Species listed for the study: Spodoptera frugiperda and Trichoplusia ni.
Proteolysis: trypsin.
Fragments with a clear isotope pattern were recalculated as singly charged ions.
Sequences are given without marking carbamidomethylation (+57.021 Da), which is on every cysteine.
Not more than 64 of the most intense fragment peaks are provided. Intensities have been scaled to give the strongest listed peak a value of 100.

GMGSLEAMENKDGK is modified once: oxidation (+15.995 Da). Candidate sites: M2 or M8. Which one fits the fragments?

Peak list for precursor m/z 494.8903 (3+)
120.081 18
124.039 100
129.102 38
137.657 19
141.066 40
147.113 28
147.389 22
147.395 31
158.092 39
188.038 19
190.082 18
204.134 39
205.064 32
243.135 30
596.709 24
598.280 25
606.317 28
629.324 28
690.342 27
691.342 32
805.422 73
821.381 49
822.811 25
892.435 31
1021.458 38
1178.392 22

The modified site is M2, giving GM(ox)GSLEAMENKDGK. A modification at M2 accounts for b2 at 205.064, y7 at 821.381 and y9 at 1021.458, whereas one at M8 does not.

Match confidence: 0.99
Fragment annotation:
- 129.102: y1-H2O
- 141.066: b2-CH4SO
- 147.113: y1
- 204.134: y2
- 205.064: b2
- 598.280: b7-CH4SO
- 690.342: y6
- 821.381: y7
- 1021.458: y9